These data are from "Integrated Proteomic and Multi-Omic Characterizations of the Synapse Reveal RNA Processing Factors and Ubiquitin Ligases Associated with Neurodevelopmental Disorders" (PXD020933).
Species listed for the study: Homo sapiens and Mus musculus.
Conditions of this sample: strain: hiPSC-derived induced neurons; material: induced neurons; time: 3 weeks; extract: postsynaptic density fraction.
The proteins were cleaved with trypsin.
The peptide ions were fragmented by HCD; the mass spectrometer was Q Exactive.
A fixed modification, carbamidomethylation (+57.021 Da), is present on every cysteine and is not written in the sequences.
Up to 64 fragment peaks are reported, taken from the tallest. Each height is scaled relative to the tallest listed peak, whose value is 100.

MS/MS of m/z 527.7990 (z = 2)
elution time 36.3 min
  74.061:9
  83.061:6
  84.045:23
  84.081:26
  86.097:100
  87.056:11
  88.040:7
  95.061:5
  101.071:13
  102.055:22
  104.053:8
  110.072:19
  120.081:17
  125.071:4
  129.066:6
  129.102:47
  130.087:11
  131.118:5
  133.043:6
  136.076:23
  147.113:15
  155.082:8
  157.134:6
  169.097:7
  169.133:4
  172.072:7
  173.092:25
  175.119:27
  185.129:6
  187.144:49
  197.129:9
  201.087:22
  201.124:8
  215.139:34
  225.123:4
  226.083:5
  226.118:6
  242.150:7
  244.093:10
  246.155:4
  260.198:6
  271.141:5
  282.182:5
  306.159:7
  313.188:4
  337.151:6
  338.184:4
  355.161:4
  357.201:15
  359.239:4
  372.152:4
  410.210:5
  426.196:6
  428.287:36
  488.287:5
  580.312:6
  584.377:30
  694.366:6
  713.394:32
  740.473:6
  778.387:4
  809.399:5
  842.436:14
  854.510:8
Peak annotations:
immonium E-H2O 84.045
immonium K-NH3 84.081
immonium L/I 86.097
immonium N 87.056
immonium E 102.055
y1-H2O 129.102
y1-NH3 130.087
y1 147.113
a2 173.092
b2 201.087
y2 260.198
NGV internal 271.141
PAI internal 282.182
GVGV internal 313.188
b4 372.152
y4 428.287
y6 584.377
y8 740.473
y9 854.510
Candidates:
- AENGVGVPAIK (99%)
Mods: none
Precursor mass error: +1.5 ppm
Bonds covered: 7 of 10
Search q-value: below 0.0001